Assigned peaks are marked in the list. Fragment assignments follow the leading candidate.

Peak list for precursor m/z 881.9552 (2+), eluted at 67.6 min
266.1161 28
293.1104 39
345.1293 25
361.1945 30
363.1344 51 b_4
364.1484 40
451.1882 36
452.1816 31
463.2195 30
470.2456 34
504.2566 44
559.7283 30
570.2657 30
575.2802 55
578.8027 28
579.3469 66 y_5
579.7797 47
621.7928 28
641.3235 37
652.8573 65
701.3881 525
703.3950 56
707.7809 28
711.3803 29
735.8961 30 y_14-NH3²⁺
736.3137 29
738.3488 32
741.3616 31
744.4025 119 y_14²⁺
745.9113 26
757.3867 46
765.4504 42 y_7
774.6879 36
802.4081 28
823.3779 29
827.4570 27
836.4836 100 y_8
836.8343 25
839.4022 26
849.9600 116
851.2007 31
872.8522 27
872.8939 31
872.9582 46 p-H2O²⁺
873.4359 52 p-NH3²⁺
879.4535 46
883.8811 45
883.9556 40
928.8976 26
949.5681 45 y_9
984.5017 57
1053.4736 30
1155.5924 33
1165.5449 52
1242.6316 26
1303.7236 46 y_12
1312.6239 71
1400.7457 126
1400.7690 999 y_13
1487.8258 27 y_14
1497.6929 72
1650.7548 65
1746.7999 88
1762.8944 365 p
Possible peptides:
#1 M(ox)GASPPQELASVGYIVK (high, 90%)
Mods: oxidation on M1; Formula: C78H127N19O25S; Theoretical neutral mass: 1761.8971 Da; Error: -0.7 ppm; Share of listed intensity explained: 43%; Stretches of unproven order: M1-A3, P6-E8, S11-V12, G13-K17

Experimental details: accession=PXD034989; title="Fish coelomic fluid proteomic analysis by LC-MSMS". Proteolysis was carried out with trypsin. Instrument: timsTOF Pro.